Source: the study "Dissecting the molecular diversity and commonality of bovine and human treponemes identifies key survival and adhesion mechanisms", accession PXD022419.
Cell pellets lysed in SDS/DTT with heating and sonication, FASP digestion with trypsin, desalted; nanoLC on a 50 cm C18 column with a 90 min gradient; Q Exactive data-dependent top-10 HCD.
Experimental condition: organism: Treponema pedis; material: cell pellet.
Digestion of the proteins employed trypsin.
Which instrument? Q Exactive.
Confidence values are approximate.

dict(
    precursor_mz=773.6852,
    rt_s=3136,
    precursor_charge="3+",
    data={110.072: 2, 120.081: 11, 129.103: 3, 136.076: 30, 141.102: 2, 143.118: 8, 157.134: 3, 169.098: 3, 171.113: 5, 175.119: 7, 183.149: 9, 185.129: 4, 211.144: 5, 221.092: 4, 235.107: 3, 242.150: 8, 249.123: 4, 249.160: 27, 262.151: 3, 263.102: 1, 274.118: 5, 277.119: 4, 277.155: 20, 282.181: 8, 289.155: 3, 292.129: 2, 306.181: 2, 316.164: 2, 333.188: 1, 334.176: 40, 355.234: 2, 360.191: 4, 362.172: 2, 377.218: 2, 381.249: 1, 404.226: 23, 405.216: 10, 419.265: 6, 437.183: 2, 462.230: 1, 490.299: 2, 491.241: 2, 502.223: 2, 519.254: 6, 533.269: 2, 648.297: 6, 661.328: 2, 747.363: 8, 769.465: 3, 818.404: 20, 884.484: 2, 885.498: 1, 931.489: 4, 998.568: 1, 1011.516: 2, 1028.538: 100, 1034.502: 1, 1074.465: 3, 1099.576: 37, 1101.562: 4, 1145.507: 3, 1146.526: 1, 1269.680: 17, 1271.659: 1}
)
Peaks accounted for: {"175.119": "y1+ +R", "262.151": "y2+ +S", "462.230": "y4+ +AE", "533.269": "y5+ +A", "661.328": "y6+ +Q", "277.119": "b2+ +FE", "249.123": "a2+", "120.081": "immonium F", "136.076": "immonium Y"}
Best candidate: FEMAYNGIAIASENM[Oxidation]QAAESR
Est. probability: 80%
Competing matches: FEM[Oxidation]AYNGIAIASENMQAAESR [10%]
The doubt is over which residue is modified.
Protein: Flagellin (TPE_2206, S5ZWC7); Protein positions: 217-237